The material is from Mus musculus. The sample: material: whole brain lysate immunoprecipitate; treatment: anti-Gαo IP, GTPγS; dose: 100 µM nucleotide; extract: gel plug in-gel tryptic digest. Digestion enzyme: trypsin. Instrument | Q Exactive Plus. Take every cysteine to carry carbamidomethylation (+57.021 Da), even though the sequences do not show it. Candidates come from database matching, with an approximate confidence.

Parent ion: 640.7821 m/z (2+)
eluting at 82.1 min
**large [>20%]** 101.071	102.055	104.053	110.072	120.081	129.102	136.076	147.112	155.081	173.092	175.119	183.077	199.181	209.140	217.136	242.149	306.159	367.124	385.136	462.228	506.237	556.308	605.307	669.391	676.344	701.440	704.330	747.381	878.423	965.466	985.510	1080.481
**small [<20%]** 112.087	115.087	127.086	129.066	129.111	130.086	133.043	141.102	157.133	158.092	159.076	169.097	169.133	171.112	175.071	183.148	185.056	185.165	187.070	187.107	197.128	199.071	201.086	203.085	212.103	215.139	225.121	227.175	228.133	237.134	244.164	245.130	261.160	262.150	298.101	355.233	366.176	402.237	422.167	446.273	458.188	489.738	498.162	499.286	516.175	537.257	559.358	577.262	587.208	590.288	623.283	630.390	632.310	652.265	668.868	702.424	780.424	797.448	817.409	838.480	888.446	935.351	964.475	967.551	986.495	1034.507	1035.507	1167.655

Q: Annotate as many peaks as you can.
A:
175.119,y1
306.159,y2
506.237,y4
605.307,y5
676.344,y6
747.381,y7
878.423,y8
1080.481,y10
201.086,b2
158.092,y1-NH3
183.077,b2-H2O
298.101,b3-H2O
385.136,b4-H2O
516.175,b5-H2O
587.208,b6-H2O
102.055,a1
173.092,a2
242.149,int(AAV)
104.053,M immonium
112.087,R-NH3 immonium

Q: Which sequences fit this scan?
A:
1. EADSMAAVAEMR, probability 0.99